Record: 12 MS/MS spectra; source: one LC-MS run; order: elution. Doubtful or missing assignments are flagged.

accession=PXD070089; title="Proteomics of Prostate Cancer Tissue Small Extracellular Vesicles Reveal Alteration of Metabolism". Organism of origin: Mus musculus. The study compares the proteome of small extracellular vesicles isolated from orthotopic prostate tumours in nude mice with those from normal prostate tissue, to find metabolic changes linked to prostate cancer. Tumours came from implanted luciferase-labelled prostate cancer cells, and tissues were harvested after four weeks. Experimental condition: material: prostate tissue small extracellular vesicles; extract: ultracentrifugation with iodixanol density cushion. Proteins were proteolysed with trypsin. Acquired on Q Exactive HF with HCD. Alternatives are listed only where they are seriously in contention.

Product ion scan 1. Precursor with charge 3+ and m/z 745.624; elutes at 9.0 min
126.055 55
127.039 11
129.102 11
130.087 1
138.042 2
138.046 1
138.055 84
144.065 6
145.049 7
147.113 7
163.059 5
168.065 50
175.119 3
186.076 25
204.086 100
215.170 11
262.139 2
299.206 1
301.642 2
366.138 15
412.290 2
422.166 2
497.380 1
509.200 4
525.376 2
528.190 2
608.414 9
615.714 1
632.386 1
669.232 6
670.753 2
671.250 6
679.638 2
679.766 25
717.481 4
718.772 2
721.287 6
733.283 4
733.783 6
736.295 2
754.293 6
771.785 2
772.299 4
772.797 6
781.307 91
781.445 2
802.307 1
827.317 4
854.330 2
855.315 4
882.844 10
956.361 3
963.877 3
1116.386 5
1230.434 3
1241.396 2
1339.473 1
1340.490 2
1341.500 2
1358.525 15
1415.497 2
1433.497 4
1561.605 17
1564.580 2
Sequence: KN(HexNAc2Hex2Fuc1)C(cam)TWC(cam)SC(cam)DK - 0.90
Mods: an N-glycan of composition HexNAc2Hex2Fuc1 on N2, carbamidomethylation on C3, carbamidomethylation on C6 and carbamidomethylation on C8; Cleavages seen: 9 of 9; Precursor neutral mass: 2233.850 Da; Order taken from the database: none
Annotated peaks: 129.102 = y1-H2O, 130.087 = y1-NH3, 138.055 = HexNAc fragment, 144.065 = HexNAc fragment, 147.113 = y1, 168.065 = HexNAc-2H2O, 186.076 = HexNAc-H2O, 204.086 = HexNAc, 262.139 = y2, 366.138 = HexHexNAc, 422.166 = y3, 509.200 = y4, 528.190 = Hex2HexNAc, 615.714 = y9++, 669.232 = y5, 679.766 = Y0++, 781.307 = Y1++, 854.330 = Y1+Fuc++, 855.315 = y6, 882.844 = Y2++, 956.361 = y7, 963.877 = Y3++, 1116.386 = y8, 1230.434 = y9, 1358.525 = Y0, 1561.605 = Y1

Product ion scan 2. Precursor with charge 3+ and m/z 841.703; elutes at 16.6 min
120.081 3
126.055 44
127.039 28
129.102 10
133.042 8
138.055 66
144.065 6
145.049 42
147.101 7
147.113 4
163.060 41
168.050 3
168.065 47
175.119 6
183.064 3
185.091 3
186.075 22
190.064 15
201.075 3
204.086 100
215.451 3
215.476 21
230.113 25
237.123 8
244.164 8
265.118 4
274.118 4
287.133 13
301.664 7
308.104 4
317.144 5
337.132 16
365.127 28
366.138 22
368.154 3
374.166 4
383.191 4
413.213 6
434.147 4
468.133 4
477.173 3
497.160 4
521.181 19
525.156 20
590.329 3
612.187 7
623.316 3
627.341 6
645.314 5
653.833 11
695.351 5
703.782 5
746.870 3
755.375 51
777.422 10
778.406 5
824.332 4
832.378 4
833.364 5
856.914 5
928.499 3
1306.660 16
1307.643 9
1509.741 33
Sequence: TYN(HexNAc2Hex5)TSITIHEK - 0.90
Mods: an N-glycan of composition HexNAc2Hex5 on N3; Cleavages seen: 5 of 10; Precursor neutral mass: 2522.087 Da; Order taken from the database: T1-Y2, T4-I6, T7-I8, H9-E10
Annotated peaks: 129.102 = y1-H2O, 138.055 = HexNAc fragment, 144.065 = HexNAc fragment, 147.113 = y1, 168.065 = HexNAc-2H2O, 186.075 = HexNAc-H2O, 204.086 = HexNAc, 237.123 = a2, 265.118 = b2, 366.138 = HexHexNAc, 413.213 = y3, 627.341 = y5, 653.833 = Y0++, 755.375 = Y1++, 856.914 = Y2++, 928.499 = y8, 1306.660 = Y0, 1509.741 = Y1

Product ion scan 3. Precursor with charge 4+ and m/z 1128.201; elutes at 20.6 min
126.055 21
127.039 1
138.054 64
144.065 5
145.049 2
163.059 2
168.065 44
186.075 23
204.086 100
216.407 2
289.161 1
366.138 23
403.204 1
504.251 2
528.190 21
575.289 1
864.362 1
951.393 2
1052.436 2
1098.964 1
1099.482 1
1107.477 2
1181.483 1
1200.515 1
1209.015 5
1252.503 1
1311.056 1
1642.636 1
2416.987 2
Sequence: LNSSGIC(cam)ETAETSC(cam)EATNNR with an N-glycan of about 2296 Da, composition not settled - 0.90
Precursor neutral mass: 4508.775 Da
Annotated peaks: 138.054 = HexNAc fragment, 144.065 = HexNAc fragment, 168.065 = HexNAc-2H2O, 186.075 = HexNAc-H2O, 204.086 = HexNAc, 289.161 = y2, 366.138 = HexHexNAc, 403.204 = y3, 504.251 = y4, 528.190 = Hex2HexNAc, 575.289 = y5, 864.362 = y7, 951.393 = y8, 1052.436 = y9, 1107.477 = Y0++, 1181.483 = y10, 1209.015 = Y1++, 1642.636 = y14

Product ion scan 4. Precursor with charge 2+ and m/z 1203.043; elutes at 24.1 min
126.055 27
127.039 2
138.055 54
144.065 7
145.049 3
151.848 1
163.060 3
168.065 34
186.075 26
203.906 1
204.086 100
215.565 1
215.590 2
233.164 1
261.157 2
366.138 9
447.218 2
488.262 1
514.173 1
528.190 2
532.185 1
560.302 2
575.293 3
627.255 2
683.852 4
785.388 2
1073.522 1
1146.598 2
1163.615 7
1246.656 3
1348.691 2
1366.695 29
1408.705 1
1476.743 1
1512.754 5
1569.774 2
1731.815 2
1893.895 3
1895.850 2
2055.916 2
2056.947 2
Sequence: IFTN(HexNAc3Hex3Fuc1)ISGHFK - 0.90
Mods: an N-glycan of composition HexNAc3Hex3Fuc1 on N4; Cleavages seen: 3 of 9; Precursor neutral mass: 2404.071 Da; Order taken from the database: I1-F2, T3-I5, G7-K10
Annotated peaks: 138.055 = HexNAc fragment, 144.065 = HexNAc fragment, 168.065 = HexNAc-2H2O, 186.075 = HexNAc-H2O, 204.086 = HexNAc, 233.164 = a2, 261.157 = b2, 366.138 = HexHexNAc, 488.262 = y4, 528.190 = Hex2HexNAc, 575.293 = y5, 683.852 = Y1++, 785.388 = y7-NH3, 1163.615 = Y0, 1366.695 = Y1, 1512.754 = Y1+Fuc, 1569.774 = Y2, 1731.815 = Y3, 1893.895 = Y4, 2055.916 = Y5

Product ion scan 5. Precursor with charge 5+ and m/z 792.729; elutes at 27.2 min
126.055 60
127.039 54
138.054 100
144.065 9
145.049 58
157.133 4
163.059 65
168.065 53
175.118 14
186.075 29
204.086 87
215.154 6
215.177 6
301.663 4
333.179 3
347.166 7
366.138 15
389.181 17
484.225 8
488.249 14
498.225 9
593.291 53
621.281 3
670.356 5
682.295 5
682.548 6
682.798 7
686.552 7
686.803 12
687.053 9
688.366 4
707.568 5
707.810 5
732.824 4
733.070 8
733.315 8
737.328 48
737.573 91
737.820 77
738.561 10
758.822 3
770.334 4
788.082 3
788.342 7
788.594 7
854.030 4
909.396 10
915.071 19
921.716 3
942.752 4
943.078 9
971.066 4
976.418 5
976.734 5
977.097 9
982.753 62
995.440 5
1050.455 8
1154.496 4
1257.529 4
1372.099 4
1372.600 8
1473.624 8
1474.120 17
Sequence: ALN(HexNAc2Hex5)HSEYFHQC(cam)VFDLC(cam)THHGDR - 0.90
Mods: an N-glycan of composition HexNAc2Hex5 on N3, carbamidomethylation on C11 and carbamidomethylation on C16; Cleavages seen: 8 of 21; Precursor neutral mass: 3958.609 Da; Order taken from the database: A1-H4, S5-Q10, C11-V12, F13-D14, L15-T17, G20-D21
Annotated peaks: 138.054 = HexNAc fragment, 144.065 = HexNAc fragment, 157.133 = a2, 168.065 = HexNAc-2H2O, 175.118 = y1, 186.075 = HexNAc-H2O, 204.086 = HexNAc, 347.166 = y3, 366.138 = HexHexNAc, 484.225 = y4, 498.225 = y8++, 621.281 = y5, 686.552 = Y0++++, 686.803 = Y0++++ 13C, 687.053 = Y0++++ 13C2, 737.328 = Y1++++, 737.573 = Y1++++ 13C, 737.820 = Y1++++ 13C2, 758.822 = y12++, 788.082 = Y2++++, 915.071 = Y0+++, 982.753 = Y1+++, 995.440 = y8, 1050.455 = Y2+++, 1154.496 = y18++, 1257.529 = y10, 1372.099 = Y0++, 1372.600 = Y0++ 13C, 1473.624 = Y1++, 1474.120 = Y1++ 13C

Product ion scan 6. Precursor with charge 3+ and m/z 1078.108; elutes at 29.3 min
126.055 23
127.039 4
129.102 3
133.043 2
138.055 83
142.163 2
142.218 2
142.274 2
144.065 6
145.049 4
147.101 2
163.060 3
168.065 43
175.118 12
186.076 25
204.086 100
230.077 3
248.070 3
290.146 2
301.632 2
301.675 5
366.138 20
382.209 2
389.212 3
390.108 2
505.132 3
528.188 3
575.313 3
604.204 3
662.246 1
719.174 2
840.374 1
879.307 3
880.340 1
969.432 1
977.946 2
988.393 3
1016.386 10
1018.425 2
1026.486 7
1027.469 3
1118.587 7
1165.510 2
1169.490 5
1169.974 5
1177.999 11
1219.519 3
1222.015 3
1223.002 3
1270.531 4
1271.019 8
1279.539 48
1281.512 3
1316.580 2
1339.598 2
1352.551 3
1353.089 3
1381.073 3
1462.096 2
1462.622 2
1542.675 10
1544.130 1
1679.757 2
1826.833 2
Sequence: DNC(cam)DVQFHPEN(HexNAc2Hex2Fuc1)C(cam)TYSVVDR selected as M+1 - 0.90
Mods: carbamidomethylation on C3, an N-glycan of composition HexNAc2Hex2Fuc1 on N11 and carbamidomethylation on C12; Cleavages seen: 9 of 18; Precursor neutral mass: 3231.302 Da (M+1 peak); Order taken from the database: D1-N2, Q6-H8, P9-Y14, S15-V16
Annotated peaks: 133.043 = imm. C(cam), 138.055 = HexNAc fragment, 144.065 = HexNAc fragment, 168.065 = HexNAc-2H2O, 175.118 = y1, 186.076 = HexNAc-H2O, 204.086 = HexNAc, 230.077 = b2, 290.146 = y2, 366.138 = HexHexNAc, 389.212 = y3, 390.108 = b3, 505.132 = b4, 528.188 = Hex2HexNAc, 575.313 = y5, 604.204 = b5, 988.393 = a8, 1016.386 = b8, 1177.999 = Y0++, 1279.539 = Y1++, 1339.598 = y11, 1352.551 = Y1+Fuc++, 1381.073 = Y2++, 1462.096 = Y3++

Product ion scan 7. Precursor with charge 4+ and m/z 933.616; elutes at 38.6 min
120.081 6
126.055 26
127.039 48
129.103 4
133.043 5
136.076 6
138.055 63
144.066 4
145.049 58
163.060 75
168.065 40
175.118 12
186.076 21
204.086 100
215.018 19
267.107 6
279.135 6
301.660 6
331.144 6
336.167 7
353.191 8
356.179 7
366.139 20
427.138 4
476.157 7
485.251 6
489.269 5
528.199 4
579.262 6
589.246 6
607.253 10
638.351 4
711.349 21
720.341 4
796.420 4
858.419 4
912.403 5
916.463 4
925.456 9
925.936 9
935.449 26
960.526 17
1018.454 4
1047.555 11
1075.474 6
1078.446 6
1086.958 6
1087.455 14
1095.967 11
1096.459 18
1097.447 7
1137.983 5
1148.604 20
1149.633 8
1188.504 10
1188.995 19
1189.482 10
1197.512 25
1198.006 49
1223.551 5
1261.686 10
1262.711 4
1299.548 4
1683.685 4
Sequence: EHC(cam)GVQN(HexNAc2Hex7)GSFGC(cam)FPEYFR - 0.90
Mods: carbamidomethylation on C3, an N-glycan of composition HexNAc2Hex7 on N7 and carbamidomethylation on C12; Cleavages seen: 8 of 17; Precursor neutral mass: 3730.435 Da; Order taken from the database: E1-H2, G4-F10, P14-E15, Y16-F17
Annotated peaks: 120.081 = imm. F, 133.043 = imm. C(cam), 136.076 = imm. Y, 138.055 = HexNAc fragment, 144.066 = HexNAc fragment, 168.065 = HexNAc-2H2O, 175.118 = y1, 186.076 = HexNAc-H2O, 204.086 = HexNAc, 267.107 = b2, 356.179 = y5++, 366.139 = HexHexNAc, 427.138 = b3, 485.251 = y3, 528.199 = Hex2HexNAc, 711.349 = y5, 858.419 = y6, 1018.454 = y7, 1075.474 = y8, 1095.967 = Y0++, 1197.512 = Y1++, 1198.006 = Y1++ 13C

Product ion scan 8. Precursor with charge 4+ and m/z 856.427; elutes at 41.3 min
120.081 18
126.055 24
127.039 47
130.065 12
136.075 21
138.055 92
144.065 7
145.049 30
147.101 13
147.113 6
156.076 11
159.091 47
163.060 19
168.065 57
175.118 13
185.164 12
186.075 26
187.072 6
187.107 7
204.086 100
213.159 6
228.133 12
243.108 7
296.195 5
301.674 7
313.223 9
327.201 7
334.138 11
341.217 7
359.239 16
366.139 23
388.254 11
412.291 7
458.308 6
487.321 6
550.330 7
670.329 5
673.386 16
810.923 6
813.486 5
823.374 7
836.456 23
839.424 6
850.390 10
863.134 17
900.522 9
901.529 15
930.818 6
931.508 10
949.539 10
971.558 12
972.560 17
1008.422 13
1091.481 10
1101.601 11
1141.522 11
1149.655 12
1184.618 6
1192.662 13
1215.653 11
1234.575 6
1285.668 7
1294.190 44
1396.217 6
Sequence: LVTVHAYNHTVSLIYGEVGLAK carrying about 1038 Da of N-glycan of unsettled composition - 0.90
Precursor neutral mass: 3421.679 Da
Annotated peaks: 136.075 = imm. Y, 138.055 = HexNAc fragment, 144.065 = HexNAc fragment, 147.113 = y1, 168.065 = HexNAc-2H2O, 185.164 = a2, 186.075 = HexNAc-H2O, 187.072 = int. GE, 187.107 = int. VS, 204.086 = HexNAc, 213.159 = b2, 296.195 = b3-H2O, 313.223 = y3-H2O, 341.217 = int. VGLA, 366.139 = HexHexNAc, 388.254 = y4, 487.321 = y5, 550.330 = b5, 673.386 = y7, 836.456 = y8, 863.134 = Y1+++, 930.818 = Y2+++, 931.508 = y9-H2O, 949.539 = y9, 1149.655 = y11, 1192.662 = Y0++, 1294.190 = Y1++

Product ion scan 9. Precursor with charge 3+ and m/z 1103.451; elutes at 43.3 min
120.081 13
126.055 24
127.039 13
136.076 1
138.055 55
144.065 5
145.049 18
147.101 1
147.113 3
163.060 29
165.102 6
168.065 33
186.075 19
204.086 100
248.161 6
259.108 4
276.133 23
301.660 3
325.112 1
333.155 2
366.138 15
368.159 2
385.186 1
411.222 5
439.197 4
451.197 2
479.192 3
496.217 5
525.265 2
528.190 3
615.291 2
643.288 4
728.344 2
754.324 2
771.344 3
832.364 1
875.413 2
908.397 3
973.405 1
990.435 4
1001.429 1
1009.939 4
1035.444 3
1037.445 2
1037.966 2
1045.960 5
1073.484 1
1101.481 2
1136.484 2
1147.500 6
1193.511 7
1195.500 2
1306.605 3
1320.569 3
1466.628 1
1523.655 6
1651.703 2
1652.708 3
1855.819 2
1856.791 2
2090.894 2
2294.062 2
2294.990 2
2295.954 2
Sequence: FQYGFQGC(cam)LGTC(cam)FN(HexNAc2Hex5)YTK selected as M+1 - 0.90
Mods: carbamidomethylation on C8, carbamidomethylation on C12 and an N-glycan of composition HexNAc2Hex5 on N14; Cleavages seen: 11 of 16; Precursor neutral mass: 3307.331 Da (M+1 peak); Order taken from the database: F1-Q2, G7-L9, G10-T11, C12-F13
Annotated peaks: 120.081 = imm. F, 136.076 = imm. Y, 138.055 = HexNAc fragment, 144.065 = HexNAc fragment, 147.113 = y1, 168.065 = HexNAc-2H2O, 186.075 = HexNAc-H2O, 204.086 = HexNAc, 248.161 = y2, 259.108 = b2-NH3, 276.133 = b2, 333.155 = int. GFQ, 366.138 = HexHexNAc, 368.159 = int. YGF, 411.222 = y3, 439.197 = b3, 479.192 = b4-NH3, 496.217 = b4, 525.265 = y4, 528.190 = Hex2HexNAc, 615.291 = a5, 643.288 = b5, 754.324 = b6-NH3, 771.344 = b6, 832.364 = y6, 908.397 = y15++, 973.405 = y8-NH3, 990.435 = y8, 1045.960 = Y0++, 1073.484 = a9, 1101.481 = b9, 1147.500 = Y1++, 1320.569 = y11, 1652.708 = y14, 2090.894 = Y0

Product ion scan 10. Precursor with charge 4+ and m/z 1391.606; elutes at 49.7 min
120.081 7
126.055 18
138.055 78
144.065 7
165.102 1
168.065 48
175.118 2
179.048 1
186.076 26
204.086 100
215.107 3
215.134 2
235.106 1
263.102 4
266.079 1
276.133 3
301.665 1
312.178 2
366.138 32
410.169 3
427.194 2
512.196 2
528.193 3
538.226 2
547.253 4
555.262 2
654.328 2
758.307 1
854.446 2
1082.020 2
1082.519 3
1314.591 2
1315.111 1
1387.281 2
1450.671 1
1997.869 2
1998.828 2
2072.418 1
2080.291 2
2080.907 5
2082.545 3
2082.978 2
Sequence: unassigned
Precursor neutral mass: 5562.395 Da

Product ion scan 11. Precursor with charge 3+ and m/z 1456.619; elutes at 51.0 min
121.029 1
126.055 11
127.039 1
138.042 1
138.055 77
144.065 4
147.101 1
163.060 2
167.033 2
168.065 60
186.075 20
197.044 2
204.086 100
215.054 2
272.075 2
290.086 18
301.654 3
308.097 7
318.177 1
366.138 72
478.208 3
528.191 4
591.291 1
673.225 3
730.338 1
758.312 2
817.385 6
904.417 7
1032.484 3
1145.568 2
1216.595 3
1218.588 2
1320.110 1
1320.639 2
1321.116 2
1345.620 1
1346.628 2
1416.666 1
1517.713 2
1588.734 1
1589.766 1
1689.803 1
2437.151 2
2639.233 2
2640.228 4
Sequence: SLGEVN(HexNAc4Hex5NeuGc1)FTATAEALQSPELC(cam)GNK selected as M+2 - 0.90
Mods: an N-glycan of composition HexNAc4Hex5NeuGc1 on N6 and carbamidomethylation on C20; Cleavages seen: 13 of 22; Precursor neutral mass: 4366.835 Da (M+2 peak); Order taken from the database: S1-F7, P17-E18, G21-K23
Annotated peaks: 138.055 = HexNAc fragment, 144.065 = HexNAc fragment, 168.065 = HexNAc-2H2O, 186.075 = HexNAc-H2O, 204.086 = HexNAc, 290.086 = NeuGc-H2O, 308.097 = NeuGc, 318.177 = y3, 366.138 = HexHexNAc, 478.208 = y4, 528.191 = Hex2HexNAc, 591.291 = y5, 730.338 = b7-NH3, 817.385 = y7, 904.417 = y8, 1032.484 = y9, 1145.568 = y10, 1216.595 = y11, 1218.588 = Y0++, 1320.110 = Y1++, 1345.620 = y12, 1346.628 = y12 13C, 1416.666 = y13, 1517.713 = y14, 1588.734 = y15, 1689.803 = y16, 2639.233 = Y1, 2640.228 = Y1 13C

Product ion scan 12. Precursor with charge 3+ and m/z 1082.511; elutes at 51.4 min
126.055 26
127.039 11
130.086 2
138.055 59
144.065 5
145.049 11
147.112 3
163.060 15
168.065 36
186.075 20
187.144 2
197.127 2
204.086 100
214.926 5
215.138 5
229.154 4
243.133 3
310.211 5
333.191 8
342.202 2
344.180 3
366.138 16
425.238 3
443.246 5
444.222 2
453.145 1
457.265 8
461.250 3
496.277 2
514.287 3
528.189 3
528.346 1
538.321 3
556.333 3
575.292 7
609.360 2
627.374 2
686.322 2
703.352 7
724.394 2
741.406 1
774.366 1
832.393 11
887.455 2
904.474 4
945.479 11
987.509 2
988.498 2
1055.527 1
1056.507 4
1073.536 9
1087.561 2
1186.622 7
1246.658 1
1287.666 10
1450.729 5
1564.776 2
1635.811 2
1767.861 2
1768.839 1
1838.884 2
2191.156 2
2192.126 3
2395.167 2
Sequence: no confident match
Precursor neutral mass: 3244.511 Da